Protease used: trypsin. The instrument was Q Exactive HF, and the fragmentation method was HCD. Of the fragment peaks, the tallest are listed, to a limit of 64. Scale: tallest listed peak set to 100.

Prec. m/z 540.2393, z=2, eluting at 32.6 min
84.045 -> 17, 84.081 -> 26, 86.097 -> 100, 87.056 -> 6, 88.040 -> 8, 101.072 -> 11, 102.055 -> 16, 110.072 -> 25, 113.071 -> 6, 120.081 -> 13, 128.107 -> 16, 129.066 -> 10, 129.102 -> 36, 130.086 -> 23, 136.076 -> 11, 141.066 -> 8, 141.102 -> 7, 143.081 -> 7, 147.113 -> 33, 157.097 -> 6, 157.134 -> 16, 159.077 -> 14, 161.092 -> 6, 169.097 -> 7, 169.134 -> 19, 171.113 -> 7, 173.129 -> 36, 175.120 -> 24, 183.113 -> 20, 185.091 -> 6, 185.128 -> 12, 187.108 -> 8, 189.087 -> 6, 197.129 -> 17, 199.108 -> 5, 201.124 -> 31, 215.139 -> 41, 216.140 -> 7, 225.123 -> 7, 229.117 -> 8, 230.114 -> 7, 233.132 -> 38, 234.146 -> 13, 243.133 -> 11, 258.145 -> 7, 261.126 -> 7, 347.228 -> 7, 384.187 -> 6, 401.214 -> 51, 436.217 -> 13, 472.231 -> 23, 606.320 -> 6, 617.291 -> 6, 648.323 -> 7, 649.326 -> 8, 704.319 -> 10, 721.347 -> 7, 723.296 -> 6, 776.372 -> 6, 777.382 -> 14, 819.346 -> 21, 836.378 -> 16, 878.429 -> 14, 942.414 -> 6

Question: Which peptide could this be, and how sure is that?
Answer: M[+15.9949]IDSTDPER
Certainty: 99%

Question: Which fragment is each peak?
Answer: 84.045 (imm E-H2O) | 86.097 (imm L/I) | 88.040 (imm D) | 102.055 (imm E) | 175.120 (y1) | 197.129 (b2-CH4SO) | 233.132 (a2) | 261.126 (b2) | 384.187 (y3-NH3) | 401.214 (y3) | 617.291 (y5) | 704.319 (y6) | 819.346 (y7)

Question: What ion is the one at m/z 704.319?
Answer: mz=704.319; ion=y6; description=the last 6 residues (STDPER), charge 1+

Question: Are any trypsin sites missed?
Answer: There are none.

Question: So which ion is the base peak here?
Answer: m/z 86.097 represents imm L/I, namely the immonium ion of leucine or isoleucine.